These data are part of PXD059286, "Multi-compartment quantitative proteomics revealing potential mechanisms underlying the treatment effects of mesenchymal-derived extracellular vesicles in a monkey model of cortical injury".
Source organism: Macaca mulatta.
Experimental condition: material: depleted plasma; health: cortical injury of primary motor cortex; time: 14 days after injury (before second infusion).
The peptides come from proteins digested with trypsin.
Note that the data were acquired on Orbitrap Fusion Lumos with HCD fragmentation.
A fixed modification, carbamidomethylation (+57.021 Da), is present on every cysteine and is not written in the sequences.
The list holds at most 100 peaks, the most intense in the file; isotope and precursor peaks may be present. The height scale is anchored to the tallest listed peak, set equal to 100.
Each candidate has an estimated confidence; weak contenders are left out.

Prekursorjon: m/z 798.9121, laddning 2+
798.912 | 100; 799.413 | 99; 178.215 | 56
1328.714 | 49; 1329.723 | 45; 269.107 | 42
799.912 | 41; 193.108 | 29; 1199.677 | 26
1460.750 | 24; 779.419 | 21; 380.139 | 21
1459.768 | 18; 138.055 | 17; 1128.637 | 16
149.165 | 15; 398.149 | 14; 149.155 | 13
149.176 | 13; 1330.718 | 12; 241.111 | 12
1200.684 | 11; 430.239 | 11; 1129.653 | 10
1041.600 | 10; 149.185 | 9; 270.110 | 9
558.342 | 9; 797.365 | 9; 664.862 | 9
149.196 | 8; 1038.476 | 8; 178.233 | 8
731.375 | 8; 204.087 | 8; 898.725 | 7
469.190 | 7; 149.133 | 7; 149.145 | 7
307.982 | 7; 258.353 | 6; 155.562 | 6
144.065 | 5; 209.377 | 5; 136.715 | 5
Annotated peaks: 241.111 = a2+ | 269.107 = b2+ | 270.110 = b2+ isotope | 380.139 = b3-H2O+ | 398.149 = b3+ | 430.239 = y4+ | 469.190 = b4+ | 558.342 = y5+ | 664.862 = y12++ | 798.912 = precursor++ | 799.413 = precursor++ isotope | 799.912 = precursor++ 2nd isotope | 1041.600 = y9+ | 1128.637 = y10+ | 1199.677 = y11+ | 1200.684 = y11+ isotope | 1328.714 = y12+ | 1329.723 = y12+ isotope | 1330.718 = y12+ 2nd isotope | 1459.768 = y13+
Call: HMEASLQELKASPR
Confidence: secure
Modified residues: none | Elemental formula: C67H113N21O22S | Theoretical neutral mass: 1595.8090 Da | Error: +0.4 ppm | Intensity explained: 64% | Backbone bonds with an ion: 7 of 13 | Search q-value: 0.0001 | From protein: Insulin-like growth factor-binding protein 5 (IGFBP5, F6YKJ0) | Taxon: Macaca mulatta | Neutral mass: 1595.810 Da